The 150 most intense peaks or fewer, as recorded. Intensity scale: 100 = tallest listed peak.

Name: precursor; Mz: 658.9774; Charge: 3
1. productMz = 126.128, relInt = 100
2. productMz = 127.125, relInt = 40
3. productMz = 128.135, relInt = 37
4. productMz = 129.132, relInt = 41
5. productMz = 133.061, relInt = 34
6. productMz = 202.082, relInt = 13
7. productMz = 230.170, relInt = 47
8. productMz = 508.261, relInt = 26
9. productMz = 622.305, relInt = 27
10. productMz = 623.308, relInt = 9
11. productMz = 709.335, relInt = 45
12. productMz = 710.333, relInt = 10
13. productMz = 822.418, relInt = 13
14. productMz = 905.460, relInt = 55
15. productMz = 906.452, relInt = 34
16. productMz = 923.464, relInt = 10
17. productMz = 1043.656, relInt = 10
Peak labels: 133.061 is y1 +N, 508.261 is b2 +[TMT6plex]-YD, 622.305 is b3 +N, 709.335 is b4 +S, 822.418 is b5 +L, 923.464 is b6 +T, 905.460 is b6-H2O, 202.082 is int. NS, 230.170 is intact tag, 126.128 is tag reporter, 127.125 is tag reporter, 128.135 is tag reporter, 129.132 is tag reporter, 623.308 is b3 13C, 710.333 is b4 13C
Possible peptides: {"[TMT6plex]-YDNSLTVVSNASC[Carbamidomethyl]TTN": "90%"}
Modified residues: a TMT 6/10/11-plex tag on the N-terminus and carbamidomethylation on C13 | Elemental formula: C78[13C]4H132N21[15N]O32S | Monoisotopic mass: 1973.9203 Da | Precursor mass error: -5.0 ppm | Matched intensity: 92% | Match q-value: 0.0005 | Organism: Danio rerio | Specificity: one end was not made by the enzyme

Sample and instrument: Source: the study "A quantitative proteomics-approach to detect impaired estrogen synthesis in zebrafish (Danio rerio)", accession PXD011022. The sample under study is from Danio rerio. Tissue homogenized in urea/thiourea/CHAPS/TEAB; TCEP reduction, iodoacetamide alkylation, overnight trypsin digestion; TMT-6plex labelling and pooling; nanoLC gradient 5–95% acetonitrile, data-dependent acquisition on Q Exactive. Experimental condition: material: liver; time: 21 days exposure. Proteolysis: trypsin. Run on Q Exactive.